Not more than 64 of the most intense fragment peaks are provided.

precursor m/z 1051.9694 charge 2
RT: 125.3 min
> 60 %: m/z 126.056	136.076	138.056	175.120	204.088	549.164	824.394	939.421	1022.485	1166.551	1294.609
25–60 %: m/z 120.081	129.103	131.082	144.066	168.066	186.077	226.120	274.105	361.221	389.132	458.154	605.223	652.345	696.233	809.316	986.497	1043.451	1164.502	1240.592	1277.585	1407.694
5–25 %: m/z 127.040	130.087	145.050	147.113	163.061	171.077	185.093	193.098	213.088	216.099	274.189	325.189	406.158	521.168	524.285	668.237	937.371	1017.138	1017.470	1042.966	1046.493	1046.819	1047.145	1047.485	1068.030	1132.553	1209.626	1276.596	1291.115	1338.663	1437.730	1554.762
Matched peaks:
175.120,y1 +R
274.189,y2 +V
361.221,y3 +S
524.285,y4 +Y
652.345,y5 +Q
824.394,y7 +GD
939.421,y8 +D
1166.551,y10 +NI
1294.609,y11 +Q
1407.694,y12 +I
1554.762,y13 +F
274.105,b2 +(cam)-TD
389.132,b3 +D
549.164,b4 +C(cam)
696.233,b5 +F
809.316,b6 +I
937.371,b7 +Q
1164.502,b9 +NI
1276.596,y11-18
1277.585,y11-17
131.082,a1
521.168,a4
668.237,a5
1042.966,precursor-18^2
1043.451,precursor-17^2
120.081,imm F
136.076,imm Y
Peptide call: (cam)-TDDC(cam)FIQNIDGDQYSVR
Confidence: likely, 70%
Alternative assignments: anything else, unlikely, 30%
Neutral mass: 2101.924 Da

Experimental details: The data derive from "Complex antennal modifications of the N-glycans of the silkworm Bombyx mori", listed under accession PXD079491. Material from Bombyx mori was analysed. The sample: extract: HILIC glycopeptide enrichment, trypsin in-solution digest. Enzyme used for proteolysis: trypsin. Instrument: Q Exactive HF; fragmentation: HCD.